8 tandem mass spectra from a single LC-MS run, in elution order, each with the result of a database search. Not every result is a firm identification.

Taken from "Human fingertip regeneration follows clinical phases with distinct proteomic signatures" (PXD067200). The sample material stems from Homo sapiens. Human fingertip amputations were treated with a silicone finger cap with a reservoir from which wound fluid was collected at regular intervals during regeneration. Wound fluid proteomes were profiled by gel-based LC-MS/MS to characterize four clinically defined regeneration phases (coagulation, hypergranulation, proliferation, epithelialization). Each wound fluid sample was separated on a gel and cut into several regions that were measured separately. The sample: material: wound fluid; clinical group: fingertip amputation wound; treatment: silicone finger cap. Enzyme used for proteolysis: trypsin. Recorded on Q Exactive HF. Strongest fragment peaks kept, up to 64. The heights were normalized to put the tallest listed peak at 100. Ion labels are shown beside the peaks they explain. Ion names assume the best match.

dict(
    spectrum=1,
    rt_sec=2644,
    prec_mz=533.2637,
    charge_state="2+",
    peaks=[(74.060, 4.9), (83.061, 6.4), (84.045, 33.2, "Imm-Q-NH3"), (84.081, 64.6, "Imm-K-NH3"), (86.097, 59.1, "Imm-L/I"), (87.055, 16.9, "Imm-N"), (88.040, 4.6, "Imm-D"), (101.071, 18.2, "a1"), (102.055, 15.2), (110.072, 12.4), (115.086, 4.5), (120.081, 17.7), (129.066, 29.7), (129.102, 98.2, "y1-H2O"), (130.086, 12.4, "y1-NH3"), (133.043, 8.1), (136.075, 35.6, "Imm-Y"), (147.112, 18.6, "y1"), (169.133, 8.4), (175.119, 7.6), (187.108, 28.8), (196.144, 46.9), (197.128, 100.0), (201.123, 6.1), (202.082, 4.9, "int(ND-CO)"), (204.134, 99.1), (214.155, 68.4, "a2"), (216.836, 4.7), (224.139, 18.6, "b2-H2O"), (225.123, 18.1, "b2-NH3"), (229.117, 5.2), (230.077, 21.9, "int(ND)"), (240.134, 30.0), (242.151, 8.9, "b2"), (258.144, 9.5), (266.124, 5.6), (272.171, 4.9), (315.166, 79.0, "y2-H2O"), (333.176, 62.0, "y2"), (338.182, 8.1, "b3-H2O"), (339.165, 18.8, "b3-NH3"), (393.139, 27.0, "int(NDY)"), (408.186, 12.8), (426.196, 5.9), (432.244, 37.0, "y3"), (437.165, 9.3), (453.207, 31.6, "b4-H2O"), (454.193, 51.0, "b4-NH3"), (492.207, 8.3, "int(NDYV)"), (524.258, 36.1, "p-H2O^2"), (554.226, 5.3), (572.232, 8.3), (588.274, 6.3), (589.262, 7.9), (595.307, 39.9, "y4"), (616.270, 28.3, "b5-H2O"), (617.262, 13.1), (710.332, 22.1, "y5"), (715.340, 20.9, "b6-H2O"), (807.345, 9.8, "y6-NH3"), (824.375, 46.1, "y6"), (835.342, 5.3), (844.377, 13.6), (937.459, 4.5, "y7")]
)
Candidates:
* QINDYVE[Carbamidomethyl]K	0.70

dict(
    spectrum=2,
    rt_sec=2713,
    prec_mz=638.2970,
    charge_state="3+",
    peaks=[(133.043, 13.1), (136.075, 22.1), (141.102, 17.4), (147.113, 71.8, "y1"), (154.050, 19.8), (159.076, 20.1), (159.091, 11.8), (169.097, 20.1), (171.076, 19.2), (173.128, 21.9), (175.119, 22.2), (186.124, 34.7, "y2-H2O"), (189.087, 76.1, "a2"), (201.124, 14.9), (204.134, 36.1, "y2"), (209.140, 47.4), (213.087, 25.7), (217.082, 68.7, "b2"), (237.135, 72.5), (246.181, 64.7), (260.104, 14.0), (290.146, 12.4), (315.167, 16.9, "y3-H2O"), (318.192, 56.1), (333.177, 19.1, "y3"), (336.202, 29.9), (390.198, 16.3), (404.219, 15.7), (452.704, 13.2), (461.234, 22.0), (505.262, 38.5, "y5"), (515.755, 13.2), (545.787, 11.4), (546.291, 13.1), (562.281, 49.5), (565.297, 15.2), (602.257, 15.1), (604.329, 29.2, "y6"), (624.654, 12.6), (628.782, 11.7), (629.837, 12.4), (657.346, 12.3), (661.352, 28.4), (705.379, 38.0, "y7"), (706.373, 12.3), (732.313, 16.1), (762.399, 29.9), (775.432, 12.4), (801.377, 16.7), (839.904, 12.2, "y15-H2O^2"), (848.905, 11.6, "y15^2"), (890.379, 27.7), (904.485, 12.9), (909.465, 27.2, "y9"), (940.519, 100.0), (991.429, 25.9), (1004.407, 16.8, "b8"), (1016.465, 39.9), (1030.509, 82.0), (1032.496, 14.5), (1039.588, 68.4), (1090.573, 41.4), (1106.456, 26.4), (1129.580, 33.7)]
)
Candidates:
* SEETK[Carbamidomethyl]ENEGFTVTAEGK	0.20
* SEETKENE[Carbamidomethyl]GFTVTAEGK	0.15
* SEETKE[Carbamidomethyl]NEGFTVTAEGK	0.15
* SEE[Carbamidomethyl]TKENEGFTVTAEGK	0.15
These differ only in where the modification sits.

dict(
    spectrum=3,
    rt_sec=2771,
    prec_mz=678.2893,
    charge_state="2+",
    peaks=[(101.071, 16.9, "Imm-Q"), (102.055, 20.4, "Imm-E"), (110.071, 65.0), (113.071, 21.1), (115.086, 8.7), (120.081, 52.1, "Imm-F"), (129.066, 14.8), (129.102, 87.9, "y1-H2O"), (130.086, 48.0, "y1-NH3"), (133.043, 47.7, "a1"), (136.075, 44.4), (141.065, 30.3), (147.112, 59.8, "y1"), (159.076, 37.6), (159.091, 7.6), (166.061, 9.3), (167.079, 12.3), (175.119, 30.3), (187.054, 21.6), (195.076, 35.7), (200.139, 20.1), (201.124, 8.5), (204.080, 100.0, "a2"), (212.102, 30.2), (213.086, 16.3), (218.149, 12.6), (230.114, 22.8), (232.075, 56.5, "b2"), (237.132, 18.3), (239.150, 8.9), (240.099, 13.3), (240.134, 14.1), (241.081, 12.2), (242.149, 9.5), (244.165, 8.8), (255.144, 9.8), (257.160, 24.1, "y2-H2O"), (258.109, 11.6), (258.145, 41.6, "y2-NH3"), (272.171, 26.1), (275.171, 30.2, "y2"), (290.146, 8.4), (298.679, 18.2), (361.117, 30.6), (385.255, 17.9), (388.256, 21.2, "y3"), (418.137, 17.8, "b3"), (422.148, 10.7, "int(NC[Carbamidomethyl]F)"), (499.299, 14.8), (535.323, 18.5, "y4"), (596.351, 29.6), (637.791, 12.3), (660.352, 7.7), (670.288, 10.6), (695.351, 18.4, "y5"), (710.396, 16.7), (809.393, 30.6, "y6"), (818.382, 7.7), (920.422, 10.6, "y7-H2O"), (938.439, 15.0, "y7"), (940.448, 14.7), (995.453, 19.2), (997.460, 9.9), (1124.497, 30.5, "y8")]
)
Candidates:
* C[Carbamidomethyl]AE[Carbamidomethyl]ENC[Carbamidomethyl]FIQK	0.70

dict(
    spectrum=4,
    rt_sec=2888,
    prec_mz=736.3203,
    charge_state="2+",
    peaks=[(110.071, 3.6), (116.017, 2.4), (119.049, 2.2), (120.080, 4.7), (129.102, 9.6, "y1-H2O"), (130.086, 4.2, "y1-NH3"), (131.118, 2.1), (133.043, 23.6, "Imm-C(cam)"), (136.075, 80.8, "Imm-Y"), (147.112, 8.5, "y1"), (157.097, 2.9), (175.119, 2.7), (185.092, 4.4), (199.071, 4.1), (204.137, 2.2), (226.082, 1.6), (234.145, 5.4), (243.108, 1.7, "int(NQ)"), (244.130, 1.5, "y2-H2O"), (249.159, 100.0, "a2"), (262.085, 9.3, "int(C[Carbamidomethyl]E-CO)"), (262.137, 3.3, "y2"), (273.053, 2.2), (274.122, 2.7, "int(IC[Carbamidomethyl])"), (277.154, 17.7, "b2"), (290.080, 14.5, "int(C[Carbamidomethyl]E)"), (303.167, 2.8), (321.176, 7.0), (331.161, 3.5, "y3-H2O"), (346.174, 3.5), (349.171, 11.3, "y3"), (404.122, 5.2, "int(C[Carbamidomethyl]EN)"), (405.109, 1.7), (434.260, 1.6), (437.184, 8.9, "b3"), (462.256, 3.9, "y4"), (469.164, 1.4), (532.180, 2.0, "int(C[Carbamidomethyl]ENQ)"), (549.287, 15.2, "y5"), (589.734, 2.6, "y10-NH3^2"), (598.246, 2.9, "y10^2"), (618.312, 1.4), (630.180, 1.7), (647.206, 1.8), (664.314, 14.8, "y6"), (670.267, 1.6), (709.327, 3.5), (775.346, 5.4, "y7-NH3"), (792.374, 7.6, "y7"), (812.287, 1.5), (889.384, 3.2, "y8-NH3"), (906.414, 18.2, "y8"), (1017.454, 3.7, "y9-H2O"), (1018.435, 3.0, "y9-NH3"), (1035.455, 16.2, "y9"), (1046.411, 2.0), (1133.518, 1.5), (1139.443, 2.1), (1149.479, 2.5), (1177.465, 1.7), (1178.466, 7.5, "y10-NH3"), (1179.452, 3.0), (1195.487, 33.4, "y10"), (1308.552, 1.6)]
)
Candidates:
* YIC[Carbamidomethyl]ENQDSISS[Formyl]K	0.40
* YIC[Carbamidomethyl]ENQDS[Formyl]ISSK	0.25
* YIC[Carbamidomethyl]ENQDSIS[Formyl]SK	0.25
These differ only in where the modification sits.

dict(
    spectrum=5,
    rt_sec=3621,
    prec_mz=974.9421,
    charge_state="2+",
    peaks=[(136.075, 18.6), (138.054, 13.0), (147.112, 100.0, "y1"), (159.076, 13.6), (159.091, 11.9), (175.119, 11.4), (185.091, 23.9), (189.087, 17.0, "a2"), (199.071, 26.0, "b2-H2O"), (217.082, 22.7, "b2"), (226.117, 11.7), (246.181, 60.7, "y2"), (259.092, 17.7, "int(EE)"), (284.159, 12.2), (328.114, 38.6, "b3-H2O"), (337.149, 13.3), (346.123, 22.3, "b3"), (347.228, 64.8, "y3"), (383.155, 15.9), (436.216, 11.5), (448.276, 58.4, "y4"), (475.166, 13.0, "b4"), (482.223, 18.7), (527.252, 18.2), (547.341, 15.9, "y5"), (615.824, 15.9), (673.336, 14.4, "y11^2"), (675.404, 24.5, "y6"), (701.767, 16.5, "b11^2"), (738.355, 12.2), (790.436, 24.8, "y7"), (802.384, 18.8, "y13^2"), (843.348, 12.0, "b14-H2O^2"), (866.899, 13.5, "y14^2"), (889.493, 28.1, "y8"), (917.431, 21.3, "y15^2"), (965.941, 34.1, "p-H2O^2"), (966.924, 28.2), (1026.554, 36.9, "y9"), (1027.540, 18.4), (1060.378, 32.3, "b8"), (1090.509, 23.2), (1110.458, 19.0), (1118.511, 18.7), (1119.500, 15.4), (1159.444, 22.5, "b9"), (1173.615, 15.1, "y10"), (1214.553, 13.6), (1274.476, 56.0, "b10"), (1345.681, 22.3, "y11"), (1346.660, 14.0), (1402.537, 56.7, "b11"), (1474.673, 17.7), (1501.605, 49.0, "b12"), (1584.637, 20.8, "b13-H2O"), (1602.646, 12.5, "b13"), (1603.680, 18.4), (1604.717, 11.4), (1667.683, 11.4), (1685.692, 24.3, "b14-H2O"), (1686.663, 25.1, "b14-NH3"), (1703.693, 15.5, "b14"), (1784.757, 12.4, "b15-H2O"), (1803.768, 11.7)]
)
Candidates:
* DTEEED[Carbamidomethyl]FHVDQVTTVK	0.70

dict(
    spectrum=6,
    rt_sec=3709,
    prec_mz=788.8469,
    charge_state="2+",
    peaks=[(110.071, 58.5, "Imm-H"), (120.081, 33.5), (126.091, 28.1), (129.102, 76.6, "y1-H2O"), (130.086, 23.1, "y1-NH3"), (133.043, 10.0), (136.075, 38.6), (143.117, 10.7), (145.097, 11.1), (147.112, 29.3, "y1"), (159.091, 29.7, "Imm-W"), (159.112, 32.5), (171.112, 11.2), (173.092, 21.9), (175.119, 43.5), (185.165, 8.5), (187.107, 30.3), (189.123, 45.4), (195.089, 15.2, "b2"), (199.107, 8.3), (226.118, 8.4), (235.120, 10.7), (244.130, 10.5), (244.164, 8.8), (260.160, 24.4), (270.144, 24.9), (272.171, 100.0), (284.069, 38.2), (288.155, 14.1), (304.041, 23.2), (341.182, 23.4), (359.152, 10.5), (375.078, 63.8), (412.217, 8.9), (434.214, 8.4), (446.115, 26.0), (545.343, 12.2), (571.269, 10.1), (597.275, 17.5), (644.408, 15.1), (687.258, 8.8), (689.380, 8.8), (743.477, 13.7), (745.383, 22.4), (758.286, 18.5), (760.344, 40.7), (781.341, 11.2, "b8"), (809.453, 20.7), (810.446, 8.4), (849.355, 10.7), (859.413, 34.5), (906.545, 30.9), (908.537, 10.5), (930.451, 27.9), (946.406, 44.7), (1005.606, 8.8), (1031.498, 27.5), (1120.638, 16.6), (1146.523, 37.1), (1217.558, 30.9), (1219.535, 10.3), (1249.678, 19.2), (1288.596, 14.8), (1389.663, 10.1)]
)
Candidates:
* HGTDDGVVWM[Dioxidation]NWK	0.30

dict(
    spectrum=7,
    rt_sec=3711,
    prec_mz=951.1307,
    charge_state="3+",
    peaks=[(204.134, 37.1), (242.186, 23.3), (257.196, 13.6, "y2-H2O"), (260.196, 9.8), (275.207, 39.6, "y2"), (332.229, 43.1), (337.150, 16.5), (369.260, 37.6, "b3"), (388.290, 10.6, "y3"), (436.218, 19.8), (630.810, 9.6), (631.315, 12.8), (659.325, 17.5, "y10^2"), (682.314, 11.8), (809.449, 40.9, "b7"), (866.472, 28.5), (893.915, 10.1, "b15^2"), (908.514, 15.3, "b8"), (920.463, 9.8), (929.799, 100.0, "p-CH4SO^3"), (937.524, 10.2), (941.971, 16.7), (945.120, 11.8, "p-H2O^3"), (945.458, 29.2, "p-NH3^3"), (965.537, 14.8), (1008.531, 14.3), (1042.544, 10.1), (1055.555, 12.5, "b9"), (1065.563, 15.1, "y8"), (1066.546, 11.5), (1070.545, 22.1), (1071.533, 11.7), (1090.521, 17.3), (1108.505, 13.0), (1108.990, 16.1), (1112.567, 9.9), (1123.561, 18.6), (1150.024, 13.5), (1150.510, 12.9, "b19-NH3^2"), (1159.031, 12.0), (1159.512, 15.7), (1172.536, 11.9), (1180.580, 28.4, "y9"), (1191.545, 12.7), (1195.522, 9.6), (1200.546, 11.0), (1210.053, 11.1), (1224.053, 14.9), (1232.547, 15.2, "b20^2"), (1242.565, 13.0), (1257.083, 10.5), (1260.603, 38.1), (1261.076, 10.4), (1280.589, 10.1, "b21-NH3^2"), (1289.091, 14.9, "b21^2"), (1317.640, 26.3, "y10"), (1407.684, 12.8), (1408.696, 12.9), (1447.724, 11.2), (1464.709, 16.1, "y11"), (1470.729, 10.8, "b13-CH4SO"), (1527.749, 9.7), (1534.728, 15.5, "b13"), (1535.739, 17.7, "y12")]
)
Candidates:
* LVRPEVDVM[Oxidation]C[Carbamidomethyl]TAFHDNE[Carbamidomethyl]ETFLKK	0.25
* LVRPEVDVM[Oxidation]C[Carbamidomethyl]TAFHDNEE[Carbamidomethyl]TFLKK	0.25
* LVRPEVDVM[Oxidation]C[Carbamidomethyl]TAFH[Carbamidomethyl]DNEETFLKK	0.10
* LVRPEVDVM[Oxidation]C[Carbamidomethyl]TAFHD[Carbamidomethyl]NEETFLKK	0.05
These differ only in where the modification sits.

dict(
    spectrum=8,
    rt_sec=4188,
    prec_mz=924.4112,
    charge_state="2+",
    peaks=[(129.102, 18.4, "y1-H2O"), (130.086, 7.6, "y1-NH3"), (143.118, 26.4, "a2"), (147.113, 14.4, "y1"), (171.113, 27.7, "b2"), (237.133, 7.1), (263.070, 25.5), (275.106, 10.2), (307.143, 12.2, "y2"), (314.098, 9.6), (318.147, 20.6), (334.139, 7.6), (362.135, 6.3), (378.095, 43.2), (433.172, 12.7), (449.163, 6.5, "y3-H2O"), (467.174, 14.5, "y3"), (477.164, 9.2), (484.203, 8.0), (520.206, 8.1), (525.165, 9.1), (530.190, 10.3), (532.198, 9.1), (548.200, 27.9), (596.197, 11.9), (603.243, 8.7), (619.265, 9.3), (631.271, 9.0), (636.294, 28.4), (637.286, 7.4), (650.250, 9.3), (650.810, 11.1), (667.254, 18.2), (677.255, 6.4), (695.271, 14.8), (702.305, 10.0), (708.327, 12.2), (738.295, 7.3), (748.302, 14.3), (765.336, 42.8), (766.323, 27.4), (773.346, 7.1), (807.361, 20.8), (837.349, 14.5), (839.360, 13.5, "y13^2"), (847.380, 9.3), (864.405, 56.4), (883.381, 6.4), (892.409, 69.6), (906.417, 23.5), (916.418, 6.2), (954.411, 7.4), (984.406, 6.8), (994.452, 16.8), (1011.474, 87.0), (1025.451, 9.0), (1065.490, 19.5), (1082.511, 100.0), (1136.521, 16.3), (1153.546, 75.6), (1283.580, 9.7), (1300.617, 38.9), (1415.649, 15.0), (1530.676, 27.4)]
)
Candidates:
* AVMDDFAAFVEK[Carbamidomethyl]C[Carbamidomethyl]C[Carbamidomethyl]K	0.15
* AVMDDFAAFVE[Carbamidomethyl]KC[Carbamidomethyl]C[Carbamidomethyl]K	0.10
These differ only in where the modification sits.